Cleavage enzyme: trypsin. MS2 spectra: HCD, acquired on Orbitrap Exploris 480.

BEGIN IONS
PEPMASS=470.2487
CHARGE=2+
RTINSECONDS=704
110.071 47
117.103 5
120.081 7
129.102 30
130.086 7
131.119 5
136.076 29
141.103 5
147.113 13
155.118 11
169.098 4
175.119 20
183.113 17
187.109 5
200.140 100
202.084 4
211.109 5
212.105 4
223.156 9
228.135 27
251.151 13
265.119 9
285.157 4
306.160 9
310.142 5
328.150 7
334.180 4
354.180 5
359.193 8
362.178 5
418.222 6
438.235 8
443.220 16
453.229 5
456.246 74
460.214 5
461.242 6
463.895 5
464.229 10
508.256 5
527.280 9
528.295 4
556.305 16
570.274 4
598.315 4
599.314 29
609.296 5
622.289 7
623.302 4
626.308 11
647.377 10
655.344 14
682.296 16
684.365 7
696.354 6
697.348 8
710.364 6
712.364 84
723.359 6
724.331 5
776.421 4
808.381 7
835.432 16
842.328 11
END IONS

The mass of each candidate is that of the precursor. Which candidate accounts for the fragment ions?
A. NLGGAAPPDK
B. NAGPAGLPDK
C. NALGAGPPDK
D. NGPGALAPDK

Pick A, NLGGAAPPDK. Matched b and y ions: 9 for A, 2 for B, 3 for C and 2 for D.

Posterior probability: 99%
What each peak is: 129.10 y1-H2O; 130.09 y1-NH3; 141.10 internal-AP-CO; 147.11 y1; 169.10 internal-AP; 200.14 a2; 211.11 b2-NH3; 228.14 b2; 285.16 b3; 310.14 internal-PPD; 359.19 y3; 438.24 y4-H2O; 456.25 y4; 461.24 p-H2O++; 527.28 y5; 598.32 y6; 655.34 y7; 712.36 y8